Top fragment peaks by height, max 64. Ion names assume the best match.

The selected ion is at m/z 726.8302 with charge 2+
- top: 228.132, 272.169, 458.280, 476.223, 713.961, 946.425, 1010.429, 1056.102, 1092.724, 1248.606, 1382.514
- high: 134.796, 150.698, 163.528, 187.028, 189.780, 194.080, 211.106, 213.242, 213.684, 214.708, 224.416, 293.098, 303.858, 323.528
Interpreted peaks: 272.17 [y2 +PR] | 476.22 [y4 +GM[Oxidation]] | 1010.43 [y10] | 228.13 [b2 +IN] | 211.11 [b2-17]
Proposed peptide: INTNGGSDFAGM[Oxidation]PR
Match confidence: very likely, 90%
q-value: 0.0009

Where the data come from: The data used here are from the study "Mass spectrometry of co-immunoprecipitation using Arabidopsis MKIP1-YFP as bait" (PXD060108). Derived from Arabidopsis thaliana. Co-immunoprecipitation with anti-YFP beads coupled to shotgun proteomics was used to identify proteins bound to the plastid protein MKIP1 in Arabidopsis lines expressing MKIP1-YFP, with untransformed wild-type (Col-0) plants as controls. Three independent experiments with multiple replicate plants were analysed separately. Sample conditions: strain: Col-0; extract: anti-YFP co-immunoprecipitate. Cleaved with trypsin. The experiment used Q Exactive as its mass spectrometer. Multiply charged fragments may be listed at their singly charged m/z, since the data were charge-deconvoluted.